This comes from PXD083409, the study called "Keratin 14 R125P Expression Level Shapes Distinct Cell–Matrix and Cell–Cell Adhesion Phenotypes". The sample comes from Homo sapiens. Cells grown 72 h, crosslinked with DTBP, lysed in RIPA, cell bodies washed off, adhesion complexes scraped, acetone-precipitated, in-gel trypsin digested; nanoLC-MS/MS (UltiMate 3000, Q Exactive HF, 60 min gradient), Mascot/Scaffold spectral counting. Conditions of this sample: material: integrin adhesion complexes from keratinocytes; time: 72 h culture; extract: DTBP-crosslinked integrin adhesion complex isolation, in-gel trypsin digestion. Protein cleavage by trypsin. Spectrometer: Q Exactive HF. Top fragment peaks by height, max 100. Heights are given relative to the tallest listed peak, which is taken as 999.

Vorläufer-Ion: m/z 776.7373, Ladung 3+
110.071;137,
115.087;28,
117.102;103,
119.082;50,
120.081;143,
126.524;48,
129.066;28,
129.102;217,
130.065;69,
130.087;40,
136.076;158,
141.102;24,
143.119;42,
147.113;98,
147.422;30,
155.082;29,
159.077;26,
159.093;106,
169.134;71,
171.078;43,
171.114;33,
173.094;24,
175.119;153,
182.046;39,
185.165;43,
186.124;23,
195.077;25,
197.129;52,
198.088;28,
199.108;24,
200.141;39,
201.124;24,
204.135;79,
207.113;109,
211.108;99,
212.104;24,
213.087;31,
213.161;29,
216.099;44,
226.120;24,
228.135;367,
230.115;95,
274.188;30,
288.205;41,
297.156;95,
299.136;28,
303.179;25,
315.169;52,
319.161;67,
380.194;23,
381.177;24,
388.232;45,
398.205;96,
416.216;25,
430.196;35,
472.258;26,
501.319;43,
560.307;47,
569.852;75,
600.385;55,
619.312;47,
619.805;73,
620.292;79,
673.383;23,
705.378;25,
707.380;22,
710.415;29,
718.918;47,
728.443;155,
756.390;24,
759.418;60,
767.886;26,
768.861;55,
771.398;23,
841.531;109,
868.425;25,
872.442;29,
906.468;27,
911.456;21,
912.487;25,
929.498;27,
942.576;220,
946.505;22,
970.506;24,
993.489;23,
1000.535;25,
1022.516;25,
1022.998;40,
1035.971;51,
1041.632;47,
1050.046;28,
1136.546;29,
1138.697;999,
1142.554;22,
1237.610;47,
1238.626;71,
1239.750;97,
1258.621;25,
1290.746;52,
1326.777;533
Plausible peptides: {"TQKNLGNWKEEAQQLLQN[+0.9840]GK": 0.90}
PTMs: deamidation on N18
Chemical formula: C100H162N30O34
Precursor error: +1.3 ppm
Matched intensity: 16%
Cleavages seen: 12 of 19
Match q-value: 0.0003
Protein: Laminin subunit gamma-2 (LAMC2, Q13753)
Position in protein: 895-914
Taxon: Homo sapiens
Order not shown by the fragments: T1-Q2, K3-N4, G6-N7, W8-K9, L16-Q17
Matched peaks:
  129.102 y1-H2O
  159.093 W immonium
  147.113 y1
  230.115 b2
  204.135 y2
  319.161 y3
  560.307 y5
  130.087 y1-NH3
  430.196 y4-NH3
  213.087 b2-NH3
  872.442 y15^2
  1050.046 y18^2
  929.498 y8
  472.258 b4
  1258.621 y11
  1000.535 y9
  912.487 y8-NH3
  756.390 b7
  212.104 b2-H2O
  186.124 y2-H2O
  673.383 y6